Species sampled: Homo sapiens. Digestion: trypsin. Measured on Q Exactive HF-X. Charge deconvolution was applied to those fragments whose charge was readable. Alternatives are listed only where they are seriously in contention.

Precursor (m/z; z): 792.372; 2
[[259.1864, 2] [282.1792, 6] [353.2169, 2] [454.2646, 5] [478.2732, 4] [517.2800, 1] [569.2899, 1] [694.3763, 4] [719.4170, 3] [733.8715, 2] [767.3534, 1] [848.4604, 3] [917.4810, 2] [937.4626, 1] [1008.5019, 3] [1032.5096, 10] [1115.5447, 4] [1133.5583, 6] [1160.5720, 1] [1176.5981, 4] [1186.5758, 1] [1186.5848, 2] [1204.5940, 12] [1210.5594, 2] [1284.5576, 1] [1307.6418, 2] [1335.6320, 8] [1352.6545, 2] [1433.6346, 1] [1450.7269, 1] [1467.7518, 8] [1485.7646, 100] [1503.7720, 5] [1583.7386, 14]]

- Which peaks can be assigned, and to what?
  * 282.1792 = y2+ +MK[+4.0251]
* 353.2169 = y3+ +A
* 454.2646 = y4+ +T
* 569.2899 = y5+ +D
* 478.2732 = b4+
* 719.4170 = b7+ +AGL
* 848.4604 = b8+ +E
* 767.3534 = y7-H3PO4+
* 937.4626 = y9-H3PO4+
* 1008.5019 = y10-H3PO4+
* 1210.5594 = y12-H3PO4+
* 259.1864 = b2-NH3+
* 917.4810 = b9-H3PO4+
* 1032.5096 = b10-H3PO4+
* 1133.5583 = b11-H3PO4+
* 1204.5940 = b12-H3PO4+
* 1284.5576 = b12-H2O+
* 1335.6320 = b13-H3PO4+
* 1583.7386 = precursor+

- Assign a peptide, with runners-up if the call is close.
  - LR[+6.0201]SDAGLES[+79.9663]DTAMK[+4.0251], firm

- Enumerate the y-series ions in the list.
  y2, y3, y4 and y5.